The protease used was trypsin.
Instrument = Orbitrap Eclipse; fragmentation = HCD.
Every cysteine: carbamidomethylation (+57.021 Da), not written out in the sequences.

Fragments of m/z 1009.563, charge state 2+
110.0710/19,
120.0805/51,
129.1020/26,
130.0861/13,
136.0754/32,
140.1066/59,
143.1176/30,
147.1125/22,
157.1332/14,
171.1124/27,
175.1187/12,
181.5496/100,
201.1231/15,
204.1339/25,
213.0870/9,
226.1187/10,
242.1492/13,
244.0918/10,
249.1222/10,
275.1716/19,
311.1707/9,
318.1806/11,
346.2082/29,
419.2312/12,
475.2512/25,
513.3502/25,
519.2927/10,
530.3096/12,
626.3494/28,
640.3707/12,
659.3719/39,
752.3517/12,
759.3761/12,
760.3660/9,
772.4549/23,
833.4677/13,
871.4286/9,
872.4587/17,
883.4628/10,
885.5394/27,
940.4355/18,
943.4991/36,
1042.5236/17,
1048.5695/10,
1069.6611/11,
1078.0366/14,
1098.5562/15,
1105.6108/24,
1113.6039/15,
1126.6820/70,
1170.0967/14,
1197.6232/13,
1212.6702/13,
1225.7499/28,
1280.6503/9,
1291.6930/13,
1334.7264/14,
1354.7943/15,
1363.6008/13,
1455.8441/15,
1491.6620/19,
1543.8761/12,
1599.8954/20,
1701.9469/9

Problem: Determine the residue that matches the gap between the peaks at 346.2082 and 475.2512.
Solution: Subtraction gives 129.0430, which matches the residue mass of glutamate (E) (129.0426).

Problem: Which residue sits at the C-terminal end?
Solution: K = lysine.

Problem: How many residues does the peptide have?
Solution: 19 residues long.

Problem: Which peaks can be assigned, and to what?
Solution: {"immonium F": 120.0805, "y1-H2O": 129.1020, "y1-NH3": 130.0861, "a2": 143.1176, "y1": 147.1125, "b2": 171.1124, "y2": 204.1339, "GK(prop) internal": 242.1492, "FT internal": 249.1222, "y3": 275.1716, "b3": 318.1806, "y4": 346.2082, "b4": 419.2312, "y5": 475.2512, "y6": 659.3719, "y7": 772.4549, "y8": 885.5394, "y9": 1069.6611, "y10": 1126.6820, "y11": 1225.7499, "y12": 1354.7943, "y13": 1455.8441, "b14": 1543.8761, "y15": 1599.8954}

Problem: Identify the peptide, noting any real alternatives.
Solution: VAFTGSTEVGK(prop)LIK(prop)EAAGK
Probability correct: 90%
Runners-up: nothing close

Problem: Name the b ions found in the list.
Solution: b2, b3, b4 and b14.